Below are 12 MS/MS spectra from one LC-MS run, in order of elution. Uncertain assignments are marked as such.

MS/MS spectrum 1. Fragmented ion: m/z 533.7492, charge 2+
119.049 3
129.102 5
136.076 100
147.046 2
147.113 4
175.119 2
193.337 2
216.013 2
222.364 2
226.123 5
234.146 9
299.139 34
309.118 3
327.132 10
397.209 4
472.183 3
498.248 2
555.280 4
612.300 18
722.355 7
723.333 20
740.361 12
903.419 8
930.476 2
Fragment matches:
136.076: imm. Y
299.139: a(2)+
723.333: y(7)-NH3+
612.300: y(6)+
740.361: y(7)+
327.132: b(2)+
234.146: y(2)+
903.419: y(8)+
722.355: y(7)-H2O+
129.102: y(1)-H2O+
555.280: y(5)+
397.209: y(3)+
147.113: y(1)+
309.118: b(2)-H2O+
498.248: y(4)+
Assignment: YYQGGTYSK (confident, 99%)
Share of listed intensity explained: 91% | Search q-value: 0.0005 | Protein's organism: Homo sapiens

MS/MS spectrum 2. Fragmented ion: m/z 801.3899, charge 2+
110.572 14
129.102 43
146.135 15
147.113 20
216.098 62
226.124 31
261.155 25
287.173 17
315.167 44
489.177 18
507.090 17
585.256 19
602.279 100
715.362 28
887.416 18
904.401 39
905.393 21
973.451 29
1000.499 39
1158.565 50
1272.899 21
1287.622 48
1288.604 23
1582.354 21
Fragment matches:
602.279: y(5)+
216.098: b(3)+
1158.565: y(10)+
1287.622: y(11)+
315.167: b(4)+
129.102: y(1)-H2O+
1000.499: b(10)+
973.451: y(8)+
715.362: y(6)+
261.155: y(2)+
147.113: y(1)+
585.256: y(5)-NH3+
887.416: b(9)+
287.173: a(4)+
Assignment: SGAVEGKEELPDENK (confident, 99%)
Share of listed intensity explained: 71% | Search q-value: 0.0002 | Protein's organism: Homo sapiens

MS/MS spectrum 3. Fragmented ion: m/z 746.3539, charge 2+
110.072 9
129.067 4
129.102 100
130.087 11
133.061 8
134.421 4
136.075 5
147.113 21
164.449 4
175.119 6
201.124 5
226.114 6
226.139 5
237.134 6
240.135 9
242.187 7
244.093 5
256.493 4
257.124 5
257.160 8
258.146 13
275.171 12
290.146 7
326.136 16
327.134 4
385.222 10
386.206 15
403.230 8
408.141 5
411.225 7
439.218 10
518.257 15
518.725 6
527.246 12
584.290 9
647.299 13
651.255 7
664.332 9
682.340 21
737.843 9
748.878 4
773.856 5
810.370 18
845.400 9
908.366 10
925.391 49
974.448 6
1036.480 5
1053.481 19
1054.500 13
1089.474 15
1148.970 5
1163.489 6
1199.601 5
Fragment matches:
129.102: y(1)-H2O+
925.391: y(7)+
147.113: y(1)+
682.340: b(6)+
1053.481: y(8)+
810.370: y(6)+
326.136: b(3)+
1089.474: b(9)+
518.257: y(4)+
386.206: y(3)-NH3+
258.146: y(2)-NH3+
647.299: y(5)+
527.246: y(8)++
275.171: y(2)+
130.087: y(1)-NH3+
908.366: y(7)-NH3+
439.218: b(4)+
385.222: y(3)-H2O+
845.400: b(7)+
737.843: precursor-NH3++
664.332: b(6)-H2O+
257.160: y(2)-H2O+
403.230: y(3)+
411.225: a(4)+
242.187: internal LK
974.448: b(8)+
408.141: internal DYE
244.093: internal DQ
257.124: internal QQ
136.075: imm. Y
Assignment: [Glu->pyro-Glu]-EVDLKDYEDQQK (likely, 75%)

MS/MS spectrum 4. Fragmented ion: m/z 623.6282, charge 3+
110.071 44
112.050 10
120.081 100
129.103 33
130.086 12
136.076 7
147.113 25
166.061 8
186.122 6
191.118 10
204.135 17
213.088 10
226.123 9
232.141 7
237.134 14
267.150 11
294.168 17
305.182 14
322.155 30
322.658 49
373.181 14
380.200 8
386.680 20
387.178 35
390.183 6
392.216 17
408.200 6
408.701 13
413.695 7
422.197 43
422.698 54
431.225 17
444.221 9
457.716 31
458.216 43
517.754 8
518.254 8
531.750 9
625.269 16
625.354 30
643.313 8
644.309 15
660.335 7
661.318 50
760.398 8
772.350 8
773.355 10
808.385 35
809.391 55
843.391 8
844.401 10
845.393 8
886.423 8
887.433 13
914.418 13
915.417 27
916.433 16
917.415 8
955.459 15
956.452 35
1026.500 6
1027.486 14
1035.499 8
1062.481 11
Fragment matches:
120.081: imm. F
661.318: y(7)+
110.071: imm. H
422.197: b(7)++
808.385: y(8)+
129.103: y(1)-H2O+
457.716: b(8)++
322.155: b(5)++
147.113: y(1)+
386.680: b(6)++
392.216: y(4)+
204.135: y(2)+
431.225: b(3)+
294.168: b(2)+
955.459: y(9)+
305.182: y(3)+
914.418: b(8)+
130.086: y(1)-NH3+
213.088: internal PD
643.313: b(5)+
772.350: b(6)+
843.391: b(7)+
1026.500: y(10)+
186.122: y(2)-H2O+
Assignment: HRHPDEAAFFDT[Dehydrated]ASTGK (possible, 55%); HRHPDEAAFFD[Dehydrated]TASTGK (unlikely, 25%)
Positional isomers that this scan does not fully resolve.
Protein's organism: Homo sapiens

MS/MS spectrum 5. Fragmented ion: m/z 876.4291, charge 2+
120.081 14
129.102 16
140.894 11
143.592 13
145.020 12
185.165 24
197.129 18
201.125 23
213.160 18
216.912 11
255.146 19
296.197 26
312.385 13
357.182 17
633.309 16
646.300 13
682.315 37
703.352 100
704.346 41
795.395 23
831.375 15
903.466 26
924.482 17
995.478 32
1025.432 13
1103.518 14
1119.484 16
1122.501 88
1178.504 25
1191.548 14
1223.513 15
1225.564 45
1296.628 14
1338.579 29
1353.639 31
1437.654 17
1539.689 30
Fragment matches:
1225.564: y(11)+
682.315: y(6)+
995.478: y(9)+
1353.639: y(13)+
1539.689: y(15)+
185.165: a(2)+
795.395: y(7)+
213.160: b(2)+
1296.628: y(12)+
Assignment: VLGEGATEAEISMTSTR (probable, 90%)
Share of listed intensity explained: 28% | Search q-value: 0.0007 | Protein's organism: Homo sapiens

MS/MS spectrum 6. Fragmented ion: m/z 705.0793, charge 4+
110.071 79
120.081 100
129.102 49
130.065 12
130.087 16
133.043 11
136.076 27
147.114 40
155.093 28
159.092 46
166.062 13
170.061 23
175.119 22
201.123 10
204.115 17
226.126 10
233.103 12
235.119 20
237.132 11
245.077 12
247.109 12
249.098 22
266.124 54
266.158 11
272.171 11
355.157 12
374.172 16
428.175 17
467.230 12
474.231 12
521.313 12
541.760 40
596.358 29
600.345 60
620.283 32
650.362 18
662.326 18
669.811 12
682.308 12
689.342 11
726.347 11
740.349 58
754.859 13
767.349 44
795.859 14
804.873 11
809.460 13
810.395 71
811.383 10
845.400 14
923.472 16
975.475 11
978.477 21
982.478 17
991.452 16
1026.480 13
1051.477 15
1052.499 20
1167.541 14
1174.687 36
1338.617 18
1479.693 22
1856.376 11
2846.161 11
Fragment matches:
120.081: imm. F
110.071: imm. H
810.395: y(6)+
740.349: y(12)++
266.124: b(2)+
129.102: y(1)-H2O+
767.349: b(6)+
147.114: y(1)+
620.283: b(5)+
136.076: imm. Y
249.098: b(2)-NH3+
1479.693: y(12)+
650.362: y(5)+
1338.617: b(11)+
428.175: internal PTND
923.472: y(7)+
374.172: internal EFP
130.087: y(1)-NH3+
795.859: y(13)++
1167.541: y(9)+
845.400: y(14)++
474.231: b(8)-H2O++
521.313: y(4)+
245.077: internal DE
669.811: b(11)++
133.043: imm. C(cam)
Assignment: HQPQEFPTYVE[Dehydrated]PTNDEIC[Carbamidomethyl]EAFRK (likely, 70%); HQPQEFPT[Dehydrated]YVEPTNDEIC[Carbamidomethyl]EAFRK (unlikely, 15%)
Positional isomers that this scan does not fully resolve.

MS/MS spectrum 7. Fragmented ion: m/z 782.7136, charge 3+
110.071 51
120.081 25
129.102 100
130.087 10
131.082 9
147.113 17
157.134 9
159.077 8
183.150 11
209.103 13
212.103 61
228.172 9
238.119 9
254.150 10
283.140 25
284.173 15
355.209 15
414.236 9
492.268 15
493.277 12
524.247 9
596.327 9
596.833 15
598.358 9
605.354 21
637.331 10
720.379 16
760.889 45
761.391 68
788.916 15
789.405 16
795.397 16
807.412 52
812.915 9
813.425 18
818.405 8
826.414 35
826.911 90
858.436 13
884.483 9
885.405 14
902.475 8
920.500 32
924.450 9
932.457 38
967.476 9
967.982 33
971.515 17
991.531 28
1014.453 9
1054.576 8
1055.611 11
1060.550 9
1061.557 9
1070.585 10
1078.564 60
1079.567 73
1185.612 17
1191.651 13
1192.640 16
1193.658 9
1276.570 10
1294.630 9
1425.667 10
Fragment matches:
129.102: y(1)-H2O+
120.081: imm. F
971.515: b(9)+
147.113: y(1)+
1185.612: b(11)+
885.405: y(7)+
858.436: b(8)+
493.277: y(4)+
130.087: y(1)-NH3+
1070.585: b(10)+
131.082: a(2)+
1014.453: y(8)+
159.077: b(2)+
Assignment: GTSELRVDLVDFEDNYQFAK (probable, 90%)
Share of listed intensity explained: 19% | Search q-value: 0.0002 | Protein's organism: Homo sapiens

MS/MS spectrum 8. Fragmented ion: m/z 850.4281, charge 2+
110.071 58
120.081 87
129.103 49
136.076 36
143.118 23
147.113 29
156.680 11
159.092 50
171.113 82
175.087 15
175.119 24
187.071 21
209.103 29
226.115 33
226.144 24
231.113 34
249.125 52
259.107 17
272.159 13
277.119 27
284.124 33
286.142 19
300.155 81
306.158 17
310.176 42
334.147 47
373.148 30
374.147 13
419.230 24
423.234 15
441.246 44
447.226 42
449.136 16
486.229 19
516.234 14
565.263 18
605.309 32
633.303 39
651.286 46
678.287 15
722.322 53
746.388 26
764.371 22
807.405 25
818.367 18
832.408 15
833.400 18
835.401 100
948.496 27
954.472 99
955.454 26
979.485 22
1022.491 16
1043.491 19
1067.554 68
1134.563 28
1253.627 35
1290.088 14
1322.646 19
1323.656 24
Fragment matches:
954.472: y(9)+
120.081: imm. F
171.113: b(2)+
300.155: b(3)+
1067.554: y(10)+
110.071: imm. H
159.092: imm. W
441.246: y(4)+
447.226: b(4)+
633.303: b(5)+
1253.627: y(11)+
605.309: a(5)+
746.388: b(6)+
419.230: a(4)+
143.118: a(2)+
423.234: y(4)-H2O+
272.159: a(3)+
Assignment: LGEFWLGNDNIHALT (probable, 90%)
Share of listed intensity explained: 41% | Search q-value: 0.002

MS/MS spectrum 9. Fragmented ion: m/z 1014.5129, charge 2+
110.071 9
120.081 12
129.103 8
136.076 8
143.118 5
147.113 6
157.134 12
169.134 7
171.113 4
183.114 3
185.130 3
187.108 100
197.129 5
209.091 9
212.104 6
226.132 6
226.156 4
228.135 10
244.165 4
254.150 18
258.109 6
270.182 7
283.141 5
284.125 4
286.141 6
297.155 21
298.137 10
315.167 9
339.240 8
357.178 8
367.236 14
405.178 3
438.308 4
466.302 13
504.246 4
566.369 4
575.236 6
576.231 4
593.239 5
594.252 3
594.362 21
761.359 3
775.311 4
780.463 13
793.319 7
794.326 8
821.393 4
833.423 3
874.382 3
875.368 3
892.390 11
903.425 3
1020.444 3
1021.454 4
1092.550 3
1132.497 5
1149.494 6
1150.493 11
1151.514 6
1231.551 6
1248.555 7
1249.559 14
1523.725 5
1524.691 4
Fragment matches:
187.108: y(2)+
297.155: y(3)-H2O+
594.362: internal PVGLVQ
254.150: internal PVG
367.236: internal PVGL
780.463: y(8)+
466.302: internal PVGLV
120.081: imm. F
892.390: b(8)+
298.137: y(3)-NH3+
315.167: y(3)+
357.178: internal VQE
793.319: b(7)+
270.182: internal VGL
1248.555: b(11)+
1149.494: b(10)+
593.239: b(5)+
775.311: b(7)-H2O+
405.178: internal GFEA
874.382: b(8)-H2O+
1020.444: b(9)+
Assignment: EC[Carbamidomethyl]VGFEAVQEVPVGLVQPA (probable, 90%)
Share of listed intensity explained: 54% | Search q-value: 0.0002

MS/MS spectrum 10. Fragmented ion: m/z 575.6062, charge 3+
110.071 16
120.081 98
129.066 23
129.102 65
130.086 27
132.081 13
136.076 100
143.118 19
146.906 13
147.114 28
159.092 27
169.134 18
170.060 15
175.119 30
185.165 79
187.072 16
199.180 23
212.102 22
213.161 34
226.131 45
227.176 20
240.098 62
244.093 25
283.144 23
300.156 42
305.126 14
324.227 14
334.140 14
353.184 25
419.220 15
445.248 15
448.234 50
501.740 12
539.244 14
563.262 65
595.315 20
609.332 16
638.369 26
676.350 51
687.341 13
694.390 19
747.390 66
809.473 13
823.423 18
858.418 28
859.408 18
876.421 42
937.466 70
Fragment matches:
136.076: imm. Y
120.081: imm. F
747.390: y(6)+
563.262: y(4)+
240.098: b(2)+
676.350: y(5)+
448.234: y(3)+
300.156: internal LGE
876.421: y(7)+
175.119: y(1)+
858.418: y(7)-H2O+
353.184: b(3)+
212.102: a(2)+
859.408: y(7)-NH3+
187.072: internal GE
334.140: internal GEF
539.244: b(5)+
Assignment: [Glu->pyro-Glu]-EQLGEFYEALDC[Carbamidomethyl]LR (likely, 70%)

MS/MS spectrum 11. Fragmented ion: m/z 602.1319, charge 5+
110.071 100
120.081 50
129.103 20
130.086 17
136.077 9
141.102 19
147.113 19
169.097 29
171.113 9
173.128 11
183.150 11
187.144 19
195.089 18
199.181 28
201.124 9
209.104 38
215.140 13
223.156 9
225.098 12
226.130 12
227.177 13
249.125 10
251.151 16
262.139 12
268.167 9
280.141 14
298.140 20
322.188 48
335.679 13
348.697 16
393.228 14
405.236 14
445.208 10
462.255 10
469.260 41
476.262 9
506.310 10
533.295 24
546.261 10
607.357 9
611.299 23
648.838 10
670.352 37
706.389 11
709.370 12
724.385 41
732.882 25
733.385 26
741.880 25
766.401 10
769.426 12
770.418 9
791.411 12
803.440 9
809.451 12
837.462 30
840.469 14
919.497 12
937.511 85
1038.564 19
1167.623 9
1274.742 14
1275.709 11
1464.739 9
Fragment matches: no ion series assigned
Assignment: not identified

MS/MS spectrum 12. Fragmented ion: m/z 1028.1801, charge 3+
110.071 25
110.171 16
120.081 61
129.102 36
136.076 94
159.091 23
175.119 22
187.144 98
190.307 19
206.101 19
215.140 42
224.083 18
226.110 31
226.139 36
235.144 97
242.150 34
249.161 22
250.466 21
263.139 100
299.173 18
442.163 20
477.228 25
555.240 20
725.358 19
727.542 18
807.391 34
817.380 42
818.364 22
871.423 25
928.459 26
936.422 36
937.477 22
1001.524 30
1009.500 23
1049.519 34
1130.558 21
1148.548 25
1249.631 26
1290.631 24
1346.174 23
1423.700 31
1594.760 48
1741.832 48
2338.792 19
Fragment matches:
263.139: b(2)+
235.144: a(2)+
136.076: imm. Y
120.081: imm. F
1594.760: y(15)+
1741.832: y(16)+
129.102: y(1)-H2O+
936.422: y(8)+
1049.519: y(9)+
807.391: y(7)+
242.150: internal LQ
1423.700: y(13)+
1249.631: y(11)+
477.228: y(4)+
871.423: y(16)++
1009.500: y(18)++
1130.558: y(10)-H2O+
299.173: internal LQG
Assignment: VYLQGLIDC[Carbamidomethyl]YLFGNSSTVLEDSKSNEK selected as M+3 (probable, 90%)
Share of listed intensity explained: 53% | Protein's organism: Homo sapiens

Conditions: Derived from Homo sapiens. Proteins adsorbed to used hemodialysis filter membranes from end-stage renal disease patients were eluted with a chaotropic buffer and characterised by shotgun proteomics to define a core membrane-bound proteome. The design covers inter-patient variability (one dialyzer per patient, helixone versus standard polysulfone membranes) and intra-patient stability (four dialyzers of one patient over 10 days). Sample conditions: material: hemodialysis membrane eluate; clinical group: end stage renal disease; treatment: hemodialysis; extract: chaotropic buffer elution; time: day 5; method: Orbitrap Exploris 480 with FAIMS. Cleavage enzyme: trypsin. Note that fragmentation was by HCD.